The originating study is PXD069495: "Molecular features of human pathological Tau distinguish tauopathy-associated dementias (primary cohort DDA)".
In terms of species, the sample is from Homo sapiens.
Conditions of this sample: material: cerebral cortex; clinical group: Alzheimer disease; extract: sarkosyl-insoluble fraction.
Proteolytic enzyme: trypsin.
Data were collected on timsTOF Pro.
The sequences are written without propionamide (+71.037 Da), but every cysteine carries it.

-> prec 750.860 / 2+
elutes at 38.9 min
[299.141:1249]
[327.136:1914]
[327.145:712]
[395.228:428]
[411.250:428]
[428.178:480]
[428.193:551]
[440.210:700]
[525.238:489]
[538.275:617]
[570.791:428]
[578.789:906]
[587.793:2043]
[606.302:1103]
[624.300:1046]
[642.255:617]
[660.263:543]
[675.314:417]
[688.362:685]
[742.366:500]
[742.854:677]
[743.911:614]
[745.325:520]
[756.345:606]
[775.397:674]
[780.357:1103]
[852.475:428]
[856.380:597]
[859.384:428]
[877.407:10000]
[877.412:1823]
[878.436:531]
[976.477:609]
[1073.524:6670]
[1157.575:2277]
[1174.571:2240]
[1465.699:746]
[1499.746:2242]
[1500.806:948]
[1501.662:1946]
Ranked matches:
1. YYTPVPCESATAK (prob. 99%)
Calculated mass: 1499.6966 Da
Intensity explained: 61%
Cleavages seen: 6 of 12
Protein match: Signal transducer and activator of transcription 5B (STAT5B, P51692)
Location: 682-694
Protein's organism: Homo sapiens
Measured neutral mass: 1499.705 Da
Peak labels: 299.141: a2, 327.136: b2, 395.228: int TPVP, 428.178: b3, 525.238: b4, 578.789: y11-H2O++, 587.793: y11++, 606.302: y6, 624.300: b5, 660.263: int PCESAT, 780.357: y7, 859.384: y8-H2O, 877.407: y8, 976.477: y9, 1073.524: y10, 1174.571: y11